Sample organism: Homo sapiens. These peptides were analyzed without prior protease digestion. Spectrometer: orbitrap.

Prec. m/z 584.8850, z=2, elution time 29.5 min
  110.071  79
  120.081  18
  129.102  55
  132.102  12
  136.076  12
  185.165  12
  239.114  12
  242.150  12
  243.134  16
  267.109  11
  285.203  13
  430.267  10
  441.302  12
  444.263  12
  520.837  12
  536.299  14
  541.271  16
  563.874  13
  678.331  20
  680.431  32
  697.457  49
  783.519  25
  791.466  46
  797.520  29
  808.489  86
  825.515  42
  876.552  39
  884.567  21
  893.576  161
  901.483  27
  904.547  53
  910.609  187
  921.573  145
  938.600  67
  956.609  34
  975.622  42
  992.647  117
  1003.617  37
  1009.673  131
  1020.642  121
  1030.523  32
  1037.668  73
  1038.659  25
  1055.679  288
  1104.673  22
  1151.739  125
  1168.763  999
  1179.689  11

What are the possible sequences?
KRRKQQLVL (confidence 99%)

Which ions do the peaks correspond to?
y1 = 132.102 | b2 = 285.203 | b3 = 441.302 | y8++ = 520.837 | b5-NH3 = 680.431 | b5 = 697.457 | a6 = 797.520 | b6-NH3 = 808.489 | b6 = 825.515 | y7 = 884.567 | a7 = 910.609 | b7-NH3 = 921.573 | b7 = 938.600 | a8 = 1009.673 | b8-NH3 = 1020.642 | b8 = 1037.668 | precursor = 1168.763

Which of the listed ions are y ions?
y1, y7 and y8.

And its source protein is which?
S-adenosylmethionine-dependent nucleotide dehydratase RSAD2 (RSAD2, Q8WXG1), residues 45 to 53.

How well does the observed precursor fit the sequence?
Calculated m/z: 584.8855; error: -0.8 ppm.